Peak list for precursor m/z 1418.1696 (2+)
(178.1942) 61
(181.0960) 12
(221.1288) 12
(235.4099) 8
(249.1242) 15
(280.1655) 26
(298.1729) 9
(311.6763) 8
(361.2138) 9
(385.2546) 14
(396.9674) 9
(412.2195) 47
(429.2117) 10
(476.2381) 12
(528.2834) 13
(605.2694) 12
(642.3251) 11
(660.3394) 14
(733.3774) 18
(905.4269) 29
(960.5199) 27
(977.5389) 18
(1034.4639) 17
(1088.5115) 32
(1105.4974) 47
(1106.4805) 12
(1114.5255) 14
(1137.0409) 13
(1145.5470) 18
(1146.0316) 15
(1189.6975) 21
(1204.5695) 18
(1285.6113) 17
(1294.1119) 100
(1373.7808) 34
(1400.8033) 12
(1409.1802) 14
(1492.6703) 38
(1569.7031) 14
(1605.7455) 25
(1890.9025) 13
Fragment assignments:
  361.2138 y3
  476.2381 y4
  605.2694 y5
  733.3774 y6
  905.4269 y8
  1034.4639 y9
  1105.4974 y10
  1204.5695 y11
  1492.6703 y13
  1605.7455 y14
  1890.9025 y17
  1088.5115 y20(2+)
  1145.5470 y21(2+)
  1294.1119 y24(2+)
  249.1242 b2
  660.3394 b6
  1137.0409 y21-NH3(2+)
  1285.6113 y24-NH3(2+)
  429.2117 b4-H2O
  528.2834 b5-H2O
  642.3251 b6-H2O
  1114.5255 b11-NH3
  221.1288 a2
  1409.1802 p-H2O(2+)
  412.2195 internal PTVN
Suggested sequence: TFPTVNPSTGEVIC[Carbamidomethyl]QVAEGDKEDVDK, confident, 99%
Monoisotopic mass: 2834.3280 Da
Precursor mass error: -1.2 ppm
Matched intensity: 65%
Cleavages seen: 14 of 25
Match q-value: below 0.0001
Species: Homo sapiens
Observed mass: 2834.325 Da
Order not fixed by the main ion series: T1-F2, P3-V5, P7-T9, G10-V12, C14-Q15, G19-D20, V24-K26

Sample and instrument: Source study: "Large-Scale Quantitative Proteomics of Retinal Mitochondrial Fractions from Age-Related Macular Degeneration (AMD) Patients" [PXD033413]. Sample source (organism): Homo sapiens. Sample conditions: material: retinal pigment epithelium, organelle-enriched fraction; clinical group: no AMD (Minnesota Grading System stage 1). Protease for the digest: trypsin. What were the spectra measured on? Orbitrap Fusion Lumos.